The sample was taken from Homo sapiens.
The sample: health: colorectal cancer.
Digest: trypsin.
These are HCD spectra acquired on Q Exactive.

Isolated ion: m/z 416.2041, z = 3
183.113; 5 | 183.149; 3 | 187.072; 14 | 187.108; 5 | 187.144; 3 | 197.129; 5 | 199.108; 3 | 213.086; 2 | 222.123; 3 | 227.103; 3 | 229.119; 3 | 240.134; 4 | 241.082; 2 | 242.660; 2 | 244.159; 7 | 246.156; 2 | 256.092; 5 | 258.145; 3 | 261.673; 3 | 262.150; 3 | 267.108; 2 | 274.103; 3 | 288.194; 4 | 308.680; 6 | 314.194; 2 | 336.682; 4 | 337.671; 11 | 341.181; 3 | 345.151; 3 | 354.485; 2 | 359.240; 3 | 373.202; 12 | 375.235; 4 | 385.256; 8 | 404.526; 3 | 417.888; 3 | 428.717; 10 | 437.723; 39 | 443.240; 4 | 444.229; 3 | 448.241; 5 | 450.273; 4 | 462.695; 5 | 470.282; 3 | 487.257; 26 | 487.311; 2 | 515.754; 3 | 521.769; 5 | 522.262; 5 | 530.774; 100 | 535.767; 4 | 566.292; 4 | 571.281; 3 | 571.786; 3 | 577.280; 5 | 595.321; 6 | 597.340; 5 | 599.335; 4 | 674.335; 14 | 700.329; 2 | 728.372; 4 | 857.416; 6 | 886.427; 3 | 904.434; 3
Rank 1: DASVEEEGVRR - 99%
Elemental formula: C49H83N17O21 | Explained intensity: 62% | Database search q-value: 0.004 | Protein match: Cystatin-C (CST3, P01034) | Organism: Homo sapiens
Peak identities:
  530.774 y(9)++
  437.723 y(7)++
  487.257 y(8)++
  187.072 b(2)
  373.202 y(6)++
  428.717 y(7)-H2O++
  244.159 y(4)++
  308.680 y(5)++
  857.416 y(7)-NH3
  187.108 internal SV
  256.092 b(3)-H2O
  522.262 y(9)-NH3++
  521.769 y(9)-H2O++
  728.372 y(6)-NH3
  566.292 y(10)++
  240.134 internal ASV-H2O
  470.282 y(4)-NH3
  258.145 internal ASV
  274.103 b(3)
  229.119 internal VE
  487.311 y(4)
  314.194 y(2)-NH3